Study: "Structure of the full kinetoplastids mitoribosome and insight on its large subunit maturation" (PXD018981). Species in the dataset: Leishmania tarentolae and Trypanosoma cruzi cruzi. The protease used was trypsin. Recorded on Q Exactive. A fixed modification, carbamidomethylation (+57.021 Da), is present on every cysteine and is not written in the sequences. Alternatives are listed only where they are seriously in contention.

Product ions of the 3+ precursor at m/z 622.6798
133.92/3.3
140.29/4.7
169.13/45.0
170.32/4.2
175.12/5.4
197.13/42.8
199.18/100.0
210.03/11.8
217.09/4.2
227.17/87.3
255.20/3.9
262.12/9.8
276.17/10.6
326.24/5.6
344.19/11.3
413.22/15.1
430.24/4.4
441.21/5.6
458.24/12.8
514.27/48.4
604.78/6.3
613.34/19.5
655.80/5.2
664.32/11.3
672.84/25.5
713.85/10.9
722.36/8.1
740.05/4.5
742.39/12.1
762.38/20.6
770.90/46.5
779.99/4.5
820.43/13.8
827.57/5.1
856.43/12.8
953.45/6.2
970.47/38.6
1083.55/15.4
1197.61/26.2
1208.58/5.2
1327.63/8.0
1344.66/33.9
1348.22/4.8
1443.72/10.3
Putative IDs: {"IIVPVFNLNNEVTHTR": "high"}
Elemental formula: C84H136N24O24
Theoretical neutral mass: 1865.0159 Da
Mass error: +0.9 ppm
Backbone bonds with an ion: 14 of 15
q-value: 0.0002
From protein: Large ribosomal subunit protein uL4m (ECC02_002975, A0A7J6YCQ1)
Protein positions: 113-128
Labelled peaks:
- int(VP-CO), 169.13
- y1, 175.12
- int(VP), 197.13
- a2, 199.18
- b2, 227.17
- int(FN), 262.12
- y2, 276.17
- b3, 326.24
- int(PVF), 344.19
- y3, 413.22
- int(PVFN), 458.24
- y4, 514.27
- y5, 613.34
- y11-NH3++, 664.32
- y11++, 672.84
- y12-NH3++, 713.85
- y12++, 722.36
- y6, 742.39
- y13-NH3++, 762.38
- y13++, 770.90
- y14++, 820.43
- y7, 856.43
- y8-NH3, 953.45
- y8, 970.47
- y9, 1083.55
- y10, 1197.61
- y11-NH3, 1327.63
- y11, 1344.66
- y12, 1443.72